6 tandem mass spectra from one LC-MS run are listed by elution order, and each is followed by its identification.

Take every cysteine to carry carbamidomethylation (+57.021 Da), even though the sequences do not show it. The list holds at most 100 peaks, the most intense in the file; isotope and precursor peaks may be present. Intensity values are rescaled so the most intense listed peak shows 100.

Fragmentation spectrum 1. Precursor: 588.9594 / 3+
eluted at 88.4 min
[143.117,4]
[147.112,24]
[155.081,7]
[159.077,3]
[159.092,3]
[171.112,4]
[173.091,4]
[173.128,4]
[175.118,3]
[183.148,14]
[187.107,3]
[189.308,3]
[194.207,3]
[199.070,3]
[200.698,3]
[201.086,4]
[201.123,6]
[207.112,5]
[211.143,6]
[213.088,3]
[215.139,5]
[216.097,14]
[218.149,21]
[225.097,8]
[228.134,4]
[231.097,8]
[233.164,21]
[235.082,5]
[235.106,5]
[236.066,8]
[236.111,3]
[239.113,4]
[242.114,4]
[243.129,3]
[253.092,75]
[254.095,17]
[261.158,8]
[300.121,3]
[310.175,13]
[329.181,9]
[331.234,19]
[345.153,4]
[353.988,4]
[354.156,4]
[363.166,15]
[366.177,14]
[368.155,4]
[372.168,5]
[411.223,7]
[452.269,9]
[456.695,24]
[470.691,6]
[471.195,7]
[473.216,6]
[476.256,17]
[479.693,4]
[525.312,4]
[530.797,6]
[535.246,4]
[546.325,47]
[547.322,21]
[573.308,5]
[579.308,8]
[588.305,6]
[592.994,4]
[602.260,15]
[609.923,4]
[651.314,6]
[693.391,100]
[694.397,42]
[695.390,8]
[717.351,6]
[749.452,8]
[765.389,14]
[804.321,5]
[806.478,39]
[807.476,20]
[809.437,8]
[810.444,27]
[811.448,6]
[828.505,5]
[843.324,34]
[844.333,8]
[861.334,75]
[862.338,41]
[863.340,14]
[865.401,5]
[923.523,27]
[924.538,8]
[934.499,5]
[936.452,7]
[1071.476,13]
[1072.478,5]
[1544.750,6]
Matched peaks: {"147.112": "y1", "218.149": "y2", "331.234": "y3", "546.325": "y5", "693.391": "y6", "806.478": "y7", "452.269": "y8++", "765.389": "y14++", "235.106": "b2", "372.168": "b3", "473.216": "b4", "602.260": "b5", "345.153": "b6++", "804.321": "b7", "861.334": "b8", "479.693": "b9++", "1071.476": "b10", "201.123": "y2-NH3", "354.156": "b3-H2O", "843.324": "b8-H2O", "470.691": "b9-H2O++", "207.112": "a2", "155.081": "internal GP", "183.148": "internal PL-CO", "211.143": "internal PL", "213.088": "internal TE-H2O", "216.097": "internal SQ", "225.097": "internal SH", "231.097": "internal TE", "233.164": "internal LF-CO", "239.113": "internal HT", "261.158": "internal LF", "329.181": "internal SQL", "363.166": "internal FSQ", "368.155": "internal HTE", "471.195": "b9-H2O++ 13C", "694.397": "y6 13C", "807.476": "y7 13C", "844.333": "b8-H2O 13C", "862.338": "b8 13C", "863.340": "b8 13C2", "1072.478": "b10 13C"}
ID: FSHTESDGPLFSQLAK via the M+1 peak
Match probability: 0.99
Calculated monoisotopic mass: 1762.8526 Da
Measured neutral mass: 1763.856 Da (M+1 peak)

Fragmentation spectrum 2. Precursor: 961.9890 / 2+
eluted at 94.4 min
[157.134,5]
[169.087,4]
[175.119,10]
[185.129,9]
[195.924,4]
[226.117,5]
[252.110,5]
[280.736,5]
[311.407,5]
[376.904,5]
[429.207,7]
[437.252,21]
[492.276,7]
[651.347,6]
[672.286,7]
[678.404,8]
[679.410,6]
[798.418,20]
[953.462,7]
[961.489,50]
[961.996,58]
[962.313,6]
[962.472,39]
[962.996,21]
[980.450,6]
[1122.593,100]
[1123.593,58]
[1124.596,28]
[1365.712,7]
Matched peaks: {"175.119": "y1", "437.252": "y3", "651.347": "y5", "798.418": "y6", "1122.593": "y9", "1365.712": "y11", "185.129": "b2", "672.286": "b6", "157.134": "a2", "961.489": "parent++", "226.117": "internal PQ", "961.996": "parent++ 13C", "1123.593": "y9 13C", "1124.596": "y9 13C2"}
ID: ALENEDKPQVFVDYVR via the M+1 peak
Match probability: 0.99
Calculated monoisotopic mass: 1920.9581 Da
Measured neutral mass: 1921.963 Da (M+1 peak)

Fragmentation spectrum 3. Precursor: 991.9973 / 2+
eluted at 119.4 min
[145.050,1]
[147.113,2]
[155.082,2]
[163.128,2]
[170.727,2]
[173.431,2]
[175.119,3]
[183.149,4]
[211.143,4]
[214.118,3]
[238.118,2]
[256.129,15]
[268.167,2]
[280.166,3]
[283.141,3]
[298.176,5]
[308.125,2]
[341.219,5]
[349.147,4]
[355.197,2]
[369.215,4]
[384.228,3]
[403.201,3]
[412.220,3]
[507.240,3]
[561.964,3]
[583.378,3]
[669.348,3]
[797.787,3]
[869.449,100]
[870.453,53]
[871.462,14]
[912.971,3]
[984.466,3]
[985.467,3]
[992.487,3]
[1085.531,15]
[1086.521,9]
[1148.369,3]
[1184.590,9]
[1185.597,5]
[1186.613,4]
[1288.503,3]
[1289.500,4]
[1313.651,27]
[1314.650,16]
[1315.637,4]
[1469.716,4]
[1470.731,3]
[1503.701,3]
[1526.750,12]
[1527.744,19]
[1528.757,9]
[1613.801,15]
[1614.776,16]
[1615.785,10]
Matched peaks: {"175.119": "y1", "869.449": "y7", "984.466": "y8", "1085.531": "y9", "1184.590": "y10", "1313.651": "y11", "1469.716": "y13", "1526.750": "y14", "1613.801": "y15", "256.129": "b3", "369.215": "b4", "669.348": "b8", "238.118": "b3-H2O", "341.219": "a4", "155.082": "internal GP", "183.149": "internal PL-CO", "211.143": "internal PL", "214.118": "internal GGV", "268.167": "internal GPL", "280.166": "internal PLS-H2O", "298.176": "internal PLS", "355.197": "internal GPLS", "412.220": "internal PLSGG", "870.453": "y7 13C", "871.462": "y7 13C2", "985.467": "y8 13C", "1185.597": "y10 13C", "1314.650": "y11 13C", "1470.731": "y13 13C", "1527.744": "y14 13C", "1528.757": "y14 13C2"}
ID: TGPLSGGVEVTDPGTYYLR via the M+1 peak
Match probability: 0.99
Calculated monoisotopic mass: 1980.9793 Da
Measured neutral mass: 1981.980 Da (M+1 peak)

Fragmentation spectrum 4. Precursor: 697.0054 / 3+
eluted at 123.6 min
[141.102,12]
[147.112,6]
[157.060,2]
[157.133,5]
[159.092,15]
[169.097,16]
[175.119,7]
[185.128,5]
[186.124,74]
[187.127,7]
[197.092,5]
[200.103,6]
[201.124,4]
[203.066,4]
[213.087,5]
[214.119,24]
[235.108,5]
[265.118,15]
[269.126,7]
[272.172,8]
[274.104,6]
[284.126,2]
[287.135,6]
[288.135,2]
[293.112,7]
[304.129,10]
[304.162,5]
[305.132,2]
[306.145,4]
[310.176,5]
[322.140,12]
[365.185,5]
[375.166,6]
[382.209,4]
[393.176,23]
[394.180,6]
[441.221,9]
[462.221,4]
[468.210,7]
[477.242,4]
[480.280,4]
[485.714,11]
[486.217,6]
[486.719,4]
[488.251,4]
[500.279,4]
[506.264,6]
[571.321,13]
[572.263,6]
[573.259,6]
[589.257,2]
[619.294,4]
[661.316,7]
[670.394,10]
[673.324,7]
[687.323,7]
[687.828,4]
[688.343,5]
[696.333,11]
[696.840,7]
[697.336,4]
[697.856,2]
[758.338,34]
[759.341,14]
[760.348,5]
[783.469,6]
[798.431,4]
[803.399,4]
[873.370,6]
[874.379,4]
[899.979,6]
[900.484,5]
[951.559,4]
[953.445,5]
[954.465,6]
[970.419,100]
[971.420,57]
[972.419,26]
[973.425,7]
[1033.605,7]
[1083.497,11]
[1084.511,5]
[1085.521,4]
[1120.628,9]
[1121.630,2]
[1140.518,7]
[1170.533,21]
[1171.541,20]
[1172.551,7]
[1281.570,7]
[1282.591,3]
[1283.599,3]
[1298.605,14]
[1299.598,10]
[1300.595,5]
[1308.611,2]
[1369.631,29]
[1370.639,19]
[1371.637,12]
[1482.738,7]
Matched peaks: {"175.119": "y1", "304.162": "y2", "441.221": "y3", "572.263": "y4", "758.338": "y5", "873.370": "y6", "970.419": "y7", "485.714": "y7++", "1083.497": "y8", "1170.533": "y9", "1298.605": "y10", "1369.631": "y11", "214.119": "b2", "287.135": "y2-NH3", "1281.570": "y10-NH3", "197.092": "b2-NH3", "284.126": "b3-NH3", "589.257": "b6-NH3", "186.124": "a2", "157.133": "internal AI-CO", "185.128": "internal AI", "200.103": "internal AQ", "201.124": "internal SI", "213.087": "internal PD", "235.108": "internal SF", "288.135": "internal SFA-H2O", "304.129": "internal SSF-H2O", "306.145": "internal SFA", "322.140": "internal SSF", "393.176": "internal SSFA", "159.092": "immonium W", "187.127": "a2 13C", "305.132": "internal SSF-H2O 13C", "394.180": "internal SSFA 13C", "486.217": "y7++ 13C", "486.719": "y7++ 13C2", "759.341": "y5 13C", "760.348": "y5 13C2", "874.379": "y6 13C", "971.420": "y7 13C", "972.419": "y7 13C2", "973.425": "y7 13C3", "1171.541": "y9 13C", "1172.551": "y9 13C2", "1299.598": "y10 13C", "1300.595": "y10 13C2", "1370.639": "y11 13C", "1371.637": "y11 13C2"}
ID: NVSSFAIAQSIPDWMHER via the M+1 peak
Match probability: 0.99
Calculated monoisotopic mass: 2086.9895 Da
Measured neutral mass: 2087.994 Da (M+1 peak)

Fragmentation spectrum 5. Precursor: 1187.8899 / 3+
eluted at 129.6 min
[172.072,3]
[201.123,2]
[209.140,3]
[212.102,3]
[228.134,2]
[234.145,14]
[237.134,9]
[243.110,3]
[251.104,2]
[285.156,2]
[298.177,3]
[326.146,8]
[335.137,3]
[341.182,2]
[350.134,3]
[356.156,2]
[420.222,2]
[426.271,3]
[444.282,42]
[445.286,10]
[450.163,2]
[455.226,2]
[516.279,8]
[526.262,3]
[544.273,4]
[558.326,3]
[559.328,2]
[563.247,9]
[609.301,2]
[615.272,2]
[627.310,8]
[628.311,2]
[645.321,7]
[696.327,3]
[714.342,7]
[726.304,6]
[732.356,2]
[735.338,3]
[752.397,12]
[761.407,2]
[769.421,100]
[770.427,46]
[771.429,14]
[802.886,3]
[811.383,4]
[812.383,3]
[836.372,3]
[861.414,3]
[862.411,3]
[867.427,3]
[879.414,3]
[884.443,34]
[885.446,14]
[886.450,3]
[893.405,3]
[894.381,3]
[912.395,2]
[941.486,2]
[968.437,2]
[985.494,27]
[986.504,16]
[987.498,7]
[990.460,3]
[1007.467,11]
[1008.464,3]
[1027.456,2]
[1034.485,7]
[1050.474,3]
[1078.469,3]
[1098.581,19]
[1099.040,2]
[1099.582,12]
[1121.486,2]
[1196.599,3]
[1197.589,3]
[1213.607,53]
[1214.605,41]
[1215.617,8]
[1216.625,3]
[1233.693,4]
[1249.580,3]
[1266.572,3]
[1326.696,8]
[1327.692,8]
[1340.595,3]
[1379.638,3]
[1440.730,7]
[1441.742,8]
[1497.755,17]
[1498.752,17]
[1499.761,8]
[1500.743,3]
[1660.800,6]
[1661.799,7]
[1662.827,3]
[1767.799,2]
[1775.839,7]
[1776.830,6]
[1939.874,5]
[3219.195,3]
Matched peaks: {"234.145": "y2", "444.282": "y4", "558.326": "y5", "769.421": "y7", "884.443": "y8", "985.494": "y9", "1098.581": "y10", "1213.607": "y11", "1326.696": "y12", "1440.730": "y13", "1497.755": "y14", "1660.800": "y15", "1775.839": "y16", "544.273": "b7", "645.321": "b8", "732.356": "b9", "879.414": "b10", "1007.467": "b11", "1266.572": "b14", "1379.638": "b15", "426.271": "y4-H2O", "752.397": "y7-NH3", "867.427": "y8-NH3", "1196.599": "y11-NH3", "356.156": "b5-H2O", "526.262": "b7-H2O", "627.310": "b8-H2O", "714.342": "b9-H2O", "861.414": "b10-H2O", "990.460": "b11-NH3", "1767.799": "b19-NH3", "516.279": "a7", "172.072": "internal GN", "201.123": "internal LS", "212.102": "internal PN", "228.134": "internal NI", "243.110": "internal GNA", "285.156": "internal LGN", "298.177": "internal PLS", "326.146": "internal PNN", "335.137": "internal YGN", "350.134": "internal AYD", "450.163": "internal DYGN", "445.286": "y4 13C", "559.328": "y5 13C", "628.311": "b8-H2O 13C", "770.427": "y7 13C", "771.429": "y7 13C2", "862.411": "b10-H2O 13C", "885.446": "y8 13C", "886.450": "y8 13C2", "986.504": "y9 13C", "1008.464": "b11 13C", "1099.582": "y10 13C", "1214.605": "y11 13C", "1215.617": "y11 13C2", "1216.625": "y11 13C3", "1327.692": "y12 13C", "1441.742": "y13 13C", "1498.752": "y14 13C", "1499.761": "y14 13C2", "1661.799": "y15 13C", "1776.830": "y16 13C"}
ID: AAGSSGLTSFQSDGLGNAYDYGNIDLTDPNNPLSK via the M+2 peak
Match probability: 0.98
Calculated monoisotopic mass: 3558.6387 Da
Measured neutral mass: 3560.648 Da (M+2 peak)

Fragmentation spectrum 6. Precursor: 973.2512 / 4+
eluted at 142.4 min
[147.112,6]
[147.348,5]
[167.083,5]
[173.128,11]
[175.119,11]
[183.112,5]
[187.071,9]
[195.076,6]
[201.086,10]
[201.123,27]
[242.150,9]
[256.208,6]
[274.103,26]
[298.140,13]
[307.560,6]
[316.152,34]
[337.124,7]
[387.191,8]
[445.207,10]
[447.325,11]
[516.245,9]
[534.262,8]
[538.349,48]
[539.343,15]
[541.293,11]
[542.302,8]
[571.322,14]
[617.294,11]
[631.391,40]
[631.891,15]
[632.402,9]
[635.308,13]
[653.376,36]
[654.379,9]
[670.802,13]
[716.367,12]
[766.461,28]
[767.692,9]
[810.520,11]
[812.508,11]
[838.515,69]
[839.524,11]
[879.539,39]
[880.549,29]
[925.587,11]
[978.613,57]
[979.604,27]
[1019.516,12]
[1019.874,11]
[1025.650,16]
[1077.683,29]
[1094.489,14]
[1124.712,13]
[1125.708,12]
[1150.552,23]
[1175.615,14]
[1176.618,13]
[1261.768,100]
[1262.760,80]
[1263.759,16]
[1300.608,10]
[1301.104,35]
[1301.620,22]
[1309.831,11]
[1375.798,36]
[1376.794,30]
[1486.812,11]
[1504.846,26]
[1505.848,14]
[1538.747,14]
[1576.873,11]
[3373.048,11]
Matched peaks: {"175.119": "y1", "538.349": "y4", "653.376": "y5", "766.461": "y6", "879.539": "y7", "978.613": "y8", "1077.683": "y9", "539.343": "y9++", "1261.768": "y11", "631.391": "y11++", "1375.798": "y12", "1504.846": "y13", "201.123": "b2", "316.152": "b3", "387.191": "b4", "534.262": "b5", "635.308": "b6", "1019.516": "b10", "1486.812": "y13-H2O", "183.112": "b2-H2O", "298.140": "b3-H2O", "516.245": "b5-H2O", "617.294": "b6-H2O", "716.367": "b7-H2O", "173.128": "a2", "187.071": "internal DA", "201.086": "internal EA", "242.150": "internal LQ", "274.103": "internal SDA", "631.891": "y11++ 13C", "654.379": "y5 13C", "880.549": "y7 13C", "1376.794": "y12 13C", "1505.848": "y13 13C"}
ID: LSDAFTVVGEAEDAAHALQM[+15.9949]IQAENPSVVLLDHLLR via the M+1 peak
Match probability: 0.85
Also possible: none of these, probability 0.15
Calculated monoisotopic mass: 3887.9728 Da
Measured neutral mass: 3888.976 Da (M+1 peak)

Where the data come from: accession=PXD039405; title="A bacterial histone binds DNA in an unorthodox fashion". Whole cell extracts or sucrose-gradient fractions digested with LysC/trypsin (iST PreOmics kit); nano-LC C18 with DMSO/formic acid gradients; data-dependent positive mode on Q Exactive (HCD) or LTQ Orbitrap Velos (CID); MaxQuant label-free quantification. Sample details: organism: Bdellovibrio bacteriovorus; material: cells; extract: whole cell extract; method: Q Exactive, HCD, 120 min gradient. Protease used: trypsin. Tandem mass spectra were obtained by HCD.